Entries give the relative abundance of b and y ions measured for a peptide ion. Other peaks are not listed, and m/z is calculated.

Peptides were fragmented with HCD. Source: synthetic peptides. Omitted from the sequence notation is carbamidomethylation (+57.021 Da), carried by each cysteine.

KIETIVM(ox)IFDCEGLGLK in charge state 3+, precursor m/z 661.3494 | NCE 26
pic 147.1128 / 9 y1
pic 242.1863 / 1 b2
pic 260.1969 / 2 y2
pic 317.2183 / 16 y3
pic 342.7182 / 11 b6²⁺
pic 371.2289 / 6 b3
pic 388.7022 / 4 y7²⁺
pic 416.2359 / 81 b7²⁺
pic 430.3024 / 3 y4
pic 446.2157 / 8 y8²⁺
pic 472.2766 / 3 b4
pic 472.7779 / 10 b8²⁺
pic 487.3239 / 14 y5
pic 519.7499 / 22 y9²⁺
pic 546.3121 / 1 b9²⁺
pic 576.2919 / 7 y10²⁺
pic 585.3607 / 27 b5
pic 603.8256 / 2 b10²⁺
pic 616.3665 / 11 y6
pic 649.8096 / 10 y11²⁺
pic 684.4291 / 62 b6
pic 699.3438 / 5 y12²⁺
pic 776.3971 / 33 y7
pic 776.8729 / 3 b13²⁺
pic 831.4645 / 67 b7
pic 861.9257 / 2 b15²⁺
pic 891.4241 / 100 y8
pic 944.5485 / 48 b8
pic 1038.4924 / 83 y9
pic 1091.6169 / 4 b9
pic 1151.5765 / 36 y10
pic 1206.6439 / 2 b10
pic 1298.6119 / 4 y11

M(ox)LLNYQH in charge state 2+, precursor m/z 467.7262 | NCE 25
pic 156.0768 / 35 y1
pic 261.1267 / 41 b2
pic 284.1353 / 9 y2
pic 337.6665 / 3 y5²⁺
pic 374.2108 / 29 b3
pic 394.2085 / 2 y6²⁺
pic 447.1987 / 15 y3
pic 488.2537 / 6 b4
pic 561.2416 / 62 y4
pic 651.3171 / 4 b5
pic 674.3256 / 100 y5
pic 787.4097 / 15 y6

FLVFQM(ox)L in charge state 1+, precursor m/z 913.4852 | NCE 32
pic 132.1019 / 3 y1
pic 261.1598 / 100 b2
pic 279.1373 / 81 y2
pic 360.2282 / 56 b3
pic 407.1959 / 19 y3
pic 507.2966 / 7 b4
pic 554.2643 / 18 y4
pic 635.3552 / 8 b5
pic 653.3327 / 6 y5
pic 782.3906 / 5 b6

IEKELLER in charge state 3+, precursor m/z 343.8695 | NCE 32
pic 175.1190 / 58 y1
pic 209.1264 / 2 y3²⁺
pic 243.1339 / 17 b2
pic 304.1616 / 49 y2
pic 371.2289 / 4 b3
pic 394.2372 / 10 y6²⁺
pic 417.2456 / 65 y3
pic 500.2715 / 9 b4
pic 530.3297 / 71 y4
pic 613.3555 / 2 b5
pic 659.3723 / 100 y5
pic 787.4672 / 3 y6